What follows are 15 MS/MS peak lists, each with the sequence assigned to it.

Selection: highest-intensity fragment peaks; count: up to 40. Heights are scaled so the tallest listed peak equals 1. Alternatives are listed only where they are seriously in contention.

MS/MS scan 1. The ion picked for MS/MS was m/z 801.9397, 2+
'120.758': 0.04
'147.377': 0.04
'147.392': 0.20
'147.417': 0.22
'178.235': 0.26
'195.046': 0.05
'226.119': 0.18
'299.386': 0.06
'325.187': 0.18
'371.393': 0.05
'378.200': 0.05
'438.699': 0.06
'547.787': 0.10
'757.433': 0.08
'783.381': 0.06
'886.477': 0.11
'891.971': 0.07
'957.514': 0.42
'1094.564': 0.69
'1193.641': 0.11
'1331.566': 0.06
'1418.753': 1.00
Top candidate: ALPQVHAENGNIIAR, very likely
Source protein: dihydropyrimidinase (LOC113497922, A0A7E5VYW0) | Order not fixed by the main ion series: A1-L2, P3-Q4, N9-R15
Fragment ions: 226.119: int(PQ), 325.187: int(PQV), 547.787: y10^2, 757.433: y7, 886.477: y8, 957.514: y9, 1094.564: y10, 1193.641: y11, 1418.753: y13

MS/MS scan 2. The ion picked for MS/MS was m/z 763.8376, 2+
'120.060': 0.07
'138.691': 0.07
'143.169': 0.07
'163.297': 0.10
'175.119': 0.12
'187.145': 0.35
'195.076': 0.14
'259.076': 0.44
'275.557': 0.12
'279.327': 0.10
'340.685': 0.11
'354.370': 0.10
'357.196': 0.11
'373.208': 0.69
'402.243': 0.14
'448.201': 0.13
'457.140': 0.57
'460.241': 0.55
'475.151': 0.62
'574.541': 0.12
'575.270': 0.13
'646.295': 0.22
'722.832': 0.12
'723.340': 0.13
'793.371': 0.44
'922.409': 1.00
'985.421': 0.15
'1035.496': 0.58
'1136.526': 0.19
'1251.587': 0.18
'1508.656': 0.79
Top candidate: QM(ox)DTLEFADSPEK, near certain
Source protein: Protein SMG9-like (LOC113496102, A0A7E5VRW7) | Order not fixed by the main ion series: Q1-M2, P11-K13
Fragment ions: 259.076: b2-17, 373.208: y3, 460.241: y4, 475.151: b4-17, 575.270: y5, 646.295: y6, 793.371: y7, 922.409: y8, 1035.496: y9, 1136.526: y10, 1251.587: y11

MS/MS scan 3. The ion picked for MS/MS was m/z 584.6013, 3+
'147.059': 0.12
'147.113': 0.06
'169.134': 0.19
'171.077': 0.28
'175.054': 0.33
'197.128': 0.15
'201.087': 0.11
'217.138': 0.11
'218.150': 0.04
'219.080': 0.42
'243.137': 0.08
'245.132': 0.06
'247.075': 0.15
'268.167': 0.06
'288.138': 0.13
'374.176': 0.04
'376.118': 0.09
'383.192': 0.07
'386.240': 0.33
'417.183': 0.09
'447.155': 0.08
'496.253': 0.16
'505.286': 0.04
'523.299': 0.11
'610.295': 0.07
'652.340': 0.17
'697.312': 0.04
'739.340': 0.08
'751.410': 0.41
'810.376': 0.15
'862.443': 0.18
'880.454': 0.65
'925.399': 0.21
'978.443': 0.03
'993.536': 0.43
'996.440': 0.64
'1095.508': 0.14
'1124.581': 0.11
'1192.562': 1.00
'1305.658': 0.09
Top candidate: DMEALPVADAENPHDK, near certain
Source protein: Gem-associated protein 8-like (LOC113497572, A0A7E5VXF8) | Order not fixed by the main ion series: D1-M2, P13-D15
Fragment ions: 147.113: y1, 169.134: int(PV-28), 197.128: int(PV), 201.087: int(EA), 219.080: a2, 247.075: b2, 268.167: int(PVA), 376.118: b3, 383.192: int(PVAD), 447.155: b4, 496.253: y4, 610.295: y5, 739.340: y6, 810.376: y7, 925.399: y8, 996.440: y9, 1095.508: y10, 1192.562: y11

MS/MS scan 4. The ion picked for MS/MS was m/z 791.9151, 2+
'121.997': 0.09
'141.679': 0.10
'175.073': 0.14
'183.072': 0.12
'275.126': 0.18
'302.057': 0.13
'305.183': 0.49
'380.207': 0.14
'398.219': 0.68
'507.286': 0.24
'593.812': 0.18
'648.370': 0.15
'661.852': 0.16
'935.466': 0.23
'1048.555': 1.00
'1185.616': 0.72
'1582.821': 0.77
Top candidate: LFHHIVESDTVGTK, very likely
Order not fixed by the main ion series: L1-H3, V6-V11, G12-K14
Fragment ions: 275.126: int(HH), 305.183: y3, 380.207: b3-18, 398.219: b3, 648.370: b5, 935.466: y9, 1048.555: y10, 1185.616: y11, 1582.821: prec

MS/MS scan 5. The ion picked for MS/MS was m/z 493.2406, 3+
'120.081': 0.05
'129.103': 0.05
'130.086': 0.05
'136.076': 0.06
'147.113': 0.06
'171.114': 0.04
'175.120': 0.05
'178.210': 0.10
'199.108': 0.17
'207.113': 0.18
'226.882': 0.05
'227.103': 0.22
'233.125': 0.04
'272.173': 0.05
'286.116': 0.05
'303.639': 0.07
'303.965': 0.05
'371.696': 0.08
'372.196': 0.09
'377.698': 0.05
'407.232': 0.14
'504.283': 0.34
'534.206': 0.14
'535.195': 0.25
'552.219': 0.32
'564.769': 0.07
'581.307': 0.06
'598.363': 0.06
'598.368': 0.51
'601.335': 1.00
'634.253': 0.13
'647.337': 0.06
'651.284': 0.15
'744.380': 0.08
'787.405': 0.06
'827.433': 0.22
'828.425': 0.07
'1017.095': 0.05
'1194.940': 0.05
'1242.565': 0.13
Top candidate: QHGDNVPEPPPYK, near certain
Order not fixed by the main ion series: Q1-N5, P7-E8, P11-Y12
Fragment ions: 129.103: y1-18, 130.086: y1-17, 136.076: Y immonium, 147.113: y1, 199.108: int(PE-28), 227.103: int(PE), 407.232: y3, 504.283: y4, 534.206: b5-18, 535.195: b5-17, 552.219: b5, 601.335: y5, 634.253: b6-17, 651.284: b6, 827.433: y7

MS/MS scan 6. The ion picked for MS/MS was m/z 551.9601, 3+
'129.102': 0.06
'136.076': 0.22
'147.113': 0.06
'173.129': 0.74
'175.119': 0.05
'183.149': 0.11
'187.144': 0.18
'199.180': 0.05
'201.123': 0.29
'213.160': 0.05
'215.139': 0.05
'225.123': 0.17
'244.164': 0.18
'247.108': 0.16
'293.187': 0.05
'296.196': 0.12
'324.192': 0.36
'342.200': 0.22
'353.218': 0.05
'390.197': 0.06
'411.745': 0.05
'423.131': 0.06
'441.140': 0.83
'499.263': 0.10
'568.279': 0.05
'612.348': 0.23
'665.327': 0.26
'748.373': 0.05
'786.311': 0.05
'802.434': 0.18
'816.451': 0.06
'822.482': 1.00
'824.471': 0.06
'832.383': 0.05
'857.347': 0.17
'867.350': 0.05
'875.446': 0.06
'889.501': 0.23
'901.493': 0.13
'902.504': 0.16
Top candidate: TVGAQDM(ox)IPILSAGHK, very likely
Source protein: Beta-hexosaminidase (LOC113498601, A0A7E5W1I2) | Order not fixed by the main ion series: T1-V2, G3-I8, P9-I10, S12-H15
Fragment ions: 129.102: y1-18, 147.113: y1, 173.129: a2, 201.123: b2, 411.745: y8^2, 499.263: y5, 612.348: y6, 822.482: y8, 832.383: b8

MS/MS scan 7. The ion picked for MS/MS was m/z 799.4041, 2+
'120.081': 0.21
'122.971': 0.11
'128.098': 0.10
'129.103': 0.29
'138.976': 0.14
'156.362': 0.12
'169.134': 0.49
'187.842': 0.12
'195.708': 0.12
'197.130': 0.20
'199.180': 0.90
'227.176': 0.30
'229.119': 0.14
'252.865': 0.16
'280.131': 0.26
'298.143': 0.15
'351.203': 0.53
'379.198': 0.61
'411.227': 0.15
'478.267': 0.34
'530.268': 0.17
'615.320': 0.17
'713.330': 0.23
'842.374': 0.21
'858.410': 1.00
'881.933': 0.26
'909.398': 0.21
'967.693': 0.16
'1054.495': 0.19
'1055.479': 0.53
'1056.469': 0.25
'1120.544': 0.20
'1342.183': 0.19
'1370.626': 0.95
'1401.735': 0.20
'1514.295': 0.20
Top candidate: (pyro)-QAPVVYVPFHGQTTA, very likely
Source protein: Tetraspanin (LOC113504478, A0A7E5WP87) | Order not fixed by the main ion series: Q1-P3, Y6-V7, P8-A15
Fragment ions: 120.081: F immonium, 280.131: b3, 351.203: a4, 379.198: b4, 478.267: b5, 858.410: y8, 1120.544: y10

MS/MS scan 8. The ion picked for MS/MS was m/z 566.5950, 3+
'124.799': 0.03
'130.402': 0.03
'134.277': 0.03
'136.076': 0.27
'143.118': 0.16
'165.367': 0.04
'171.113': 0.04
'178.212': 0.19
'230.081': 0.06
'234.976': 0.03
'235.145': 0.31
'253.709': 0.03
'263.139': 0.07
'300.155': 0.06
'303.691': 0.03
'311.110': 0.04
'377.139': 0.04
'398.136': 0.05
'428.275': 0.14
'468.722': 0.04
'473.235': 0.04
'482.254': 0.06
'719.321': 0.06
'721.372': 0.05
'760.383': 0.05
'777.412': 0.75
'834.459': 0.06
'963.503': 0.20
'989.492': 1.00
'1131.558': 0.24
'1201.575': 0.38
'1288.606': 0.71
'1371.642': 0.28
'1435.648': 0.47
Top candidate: VYM(ox)SPDPDHPDRPR, very likely
Source protein: Protein phosphatase methylesterase 1 (LOC113499450, A0A7E5W670) | Order not fixed by the main ion series: V1-Y2, P5-D6, P7-D8, H9-D11, R12-R14
Fragment ions: 136.076: Y immonium, 235.145: a2, 263.139: b2, 398.136: int(YM(ox)S), 428.275: y3, 760.383: y6-17, 777.412: y6, 989.492: y8, 1201.575: y10, 1288.606: y11, 1371.642: y12-64, 1435.648: y12

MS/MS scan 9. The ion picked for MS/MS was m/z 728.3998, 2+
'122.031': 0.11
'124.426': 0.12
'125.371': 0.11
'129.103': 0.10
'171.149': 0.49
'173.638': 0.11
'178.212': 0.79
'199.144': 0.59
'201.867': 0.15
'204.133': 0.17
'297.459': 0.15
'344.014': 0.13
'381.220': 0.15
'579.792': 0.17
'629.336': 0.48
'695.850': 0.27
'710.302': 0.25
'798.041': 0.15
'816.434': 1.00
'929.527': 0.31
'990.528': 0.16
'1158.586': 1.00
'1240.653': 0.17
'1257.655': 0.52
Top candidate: VVVNDLGGARDGVGK, very likely
Order not fixed by the main ion series: N4-D5, G7-V13, G14-K15
Fragment ions: 129.103: y1-18, 171.149: a2, 199.144: b2, 204.133: y2, 579.792: y12^2, 629.336: y13^2, 816.434: y9, 929.527: y10, 1158.586: y12, 1257.655: y13

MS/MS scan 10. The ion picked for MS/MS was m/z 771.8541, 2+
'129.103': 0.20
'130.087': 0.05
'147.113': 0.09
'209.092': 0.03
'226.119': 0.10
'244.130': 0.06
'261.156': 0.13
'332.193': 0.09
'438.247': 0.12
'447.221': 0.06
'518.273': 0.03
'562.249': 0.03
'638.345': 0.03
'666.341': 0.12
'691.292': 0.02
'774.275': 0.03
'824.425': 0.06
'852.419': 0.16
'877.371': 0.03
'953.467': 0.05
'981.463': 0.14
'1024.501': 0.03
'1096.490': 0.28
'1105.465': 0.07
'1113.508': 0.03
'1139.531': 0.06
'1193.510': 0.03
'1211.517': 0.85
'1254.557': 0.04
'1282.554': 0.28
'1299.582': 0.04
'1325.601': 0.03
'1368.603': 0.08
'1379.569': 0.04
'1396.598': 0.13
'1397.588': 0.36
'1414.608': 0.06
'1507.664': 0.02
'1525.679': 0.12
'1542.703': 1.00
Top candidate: (pyro)-QGIRPMWEDDANK, near certain
Order not fixed by the main ion series: Q1-R4, P5-M6
Fragment ions: 129.103: y1-18, 130.087: y1-17, 147.113: y1, 244.130: y2-17, 261.156: y2, 332.193: y3, 438.247: b4, 447.221: y4, 518.273: b5-17, 562.249: y5, 638.345: a6, 666.341: b6, 691.292: y6, 774.275: int(PMWEDD), 824.425: a7, 852.419: b7, 877.371: y7, 953.467: a8, 981.463: b8, 1096.490: b9, 1105.465: y9, 1193.510: b10-18, 1211.517: b10, 1254.557: a11, 1282.554: b11, 1368.603: a12, 1379.569: b12-17, 1396.598: b12, 1542.703: prec

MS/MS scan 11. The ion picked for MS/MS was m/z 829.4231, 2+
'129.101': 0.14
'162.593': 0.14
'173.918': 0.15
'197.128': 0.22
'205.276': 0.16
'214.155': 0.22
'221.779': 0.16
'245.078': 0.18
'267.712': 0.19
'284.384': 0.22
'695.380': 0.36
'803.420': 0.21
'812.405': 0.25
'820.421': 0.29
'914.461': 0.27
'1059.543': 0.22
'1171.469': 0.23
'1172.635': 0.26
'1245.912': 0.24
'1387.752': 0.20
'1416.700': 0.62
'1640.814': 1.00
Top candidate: QIDELQQANDKLDK, very likely
Order not fixed by the main ion series: Q1-I2, D3-E4, A8-K14
Fragment ions: 129.101: y1-18, 214.155: a2, 803.420: y7, 820.421: prec-18^2, 914.461: y8-17, 1059.543: y9, 1172.635: y10, 1416.700: y12

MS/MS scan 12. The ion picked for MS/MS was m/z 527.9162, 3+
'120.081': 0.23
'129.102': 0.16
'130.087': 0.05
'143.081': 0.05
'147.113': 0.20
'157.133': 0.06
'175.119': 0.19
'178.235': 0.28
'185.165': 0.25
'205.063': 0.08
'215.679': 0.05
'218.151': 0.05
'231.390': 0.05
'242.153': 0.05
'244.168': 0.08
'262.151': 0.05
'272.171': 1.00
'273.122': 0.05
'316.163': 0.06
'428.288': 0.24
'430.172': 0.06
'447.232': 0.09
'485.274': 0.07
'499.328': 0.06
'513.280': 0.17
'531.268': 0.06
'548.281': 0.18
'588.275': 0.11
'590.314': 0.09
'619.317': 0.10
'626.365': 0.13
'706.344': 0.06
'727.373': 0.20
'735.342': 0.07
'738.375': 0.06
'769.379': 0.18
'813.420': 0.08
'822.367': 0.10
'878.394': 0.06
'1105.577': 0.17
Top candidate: LASMQTQSFNSDPR, very likely
Order not fixed by the main ion series: L1-Q5, T6-Q7, N10-D12
Fragment ions: 120.081: F immonium, 157.133: a2, 175.119: y1, 244.168: a3, 272.171: y2, 531.268: b5, 588.275: y5, 735.342: y6, 822.367: y7

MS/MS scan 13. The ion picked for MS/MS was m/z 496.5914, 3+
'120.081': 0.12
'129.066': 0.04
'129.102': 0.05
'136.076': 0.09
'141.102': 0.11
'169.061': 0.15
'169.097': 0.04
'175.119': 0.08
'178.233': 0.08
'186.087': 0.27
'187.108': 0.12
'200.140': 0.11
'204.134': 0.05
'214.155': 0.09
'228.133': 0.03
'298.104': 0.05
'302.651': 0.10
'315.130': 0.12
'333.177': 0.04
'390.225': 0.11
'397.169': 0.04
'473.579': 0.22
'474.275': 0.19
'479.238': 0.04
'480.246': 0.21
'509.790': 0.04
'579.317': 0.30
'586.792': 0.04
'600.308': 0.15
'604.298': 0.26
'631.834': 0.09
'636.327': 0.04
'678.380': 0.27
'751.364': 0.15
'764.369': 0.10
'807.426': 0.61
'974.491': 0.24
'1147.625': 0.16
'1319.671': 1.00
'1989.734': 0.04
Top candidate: APGDEAPLPPRPDR, near certain
Order not fixed by the main ion series: A1-P2, P7-L8, P9-D13
Fragment ions: 141.102: a2, 169.097: b2, 175.119: y1, 474.275: y8^2, 509.790: y9^2, 631.834: y11^2, 751.364: b8, 1147.625: y10, 1319.671: y12

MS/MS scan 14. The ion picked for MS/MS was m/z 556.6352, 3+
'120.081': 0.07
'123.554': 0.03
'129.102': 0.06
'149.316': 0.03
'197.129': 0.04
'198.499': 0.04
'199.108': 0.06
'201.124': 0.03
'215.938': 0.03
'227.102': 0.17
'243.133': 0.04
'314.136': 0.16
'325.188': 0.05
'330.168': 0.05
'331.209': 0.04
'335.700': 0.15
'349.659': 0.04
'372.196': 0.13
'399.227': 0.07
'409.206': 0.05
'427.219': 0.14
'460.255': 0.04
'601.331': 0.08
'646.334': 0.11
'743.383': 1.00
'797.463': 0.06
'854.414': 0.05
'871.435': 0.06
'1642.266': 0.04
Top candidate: FKDPLPVQPWEGVR, very likely
Source protein: Carboxylic ester hydrolase (LOC113495333, A0A7E5VNR7) | Order not fixed by the main ion series: F1-L5, P6-V7, G12-R14
Fragment ions: 120.081: F immonium, 197.129: int(PV), 325.188: int(PVQ), 331.209: y3, 372.196: y6^2, 399.227: b7^2, 427.219: y7-18^2, 460.255: y4, 601.331: b5, 646.334: y5, 743.383: y6, 797.463: b7, 854.414: y7-17, 871.435: y7

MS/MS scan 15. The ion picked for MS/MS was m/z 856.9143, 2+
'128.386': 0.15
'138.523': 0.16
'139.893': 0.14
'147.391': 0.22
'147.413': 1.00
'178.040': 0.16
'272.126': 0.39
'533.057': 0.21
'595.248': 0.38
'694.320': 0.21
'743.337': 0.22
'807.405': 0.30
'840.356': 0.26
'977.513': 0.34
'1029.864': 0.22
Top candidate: TSTLGM(ox)EGLIVNSSC(cam)K, very likely
Source protein: Protein nessun dorma (LOC113493434, A0A7E5VFZ7) | Order not fixed by the main ion series: T1-E7, G8-L9, N12-K16
Fragment ions: 272.126: b3-18, 595.248: y5, 694.320: y6, 807.405: y7, 977.513: y9

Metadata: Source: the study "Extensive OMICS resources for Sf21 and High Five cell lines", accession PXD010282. Species listed for the study: Spodoptera frugiperda and Trichoplusia ni. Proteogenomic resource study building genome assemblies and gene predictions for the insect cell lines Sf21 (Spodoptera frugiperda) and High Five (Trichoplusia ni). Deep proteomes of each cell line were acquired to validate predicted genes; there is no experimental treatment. The protein sample was treated with trypsin for digestion. Where isotope peaks gave a fragment's charge, it was converted to its singly charged m/z.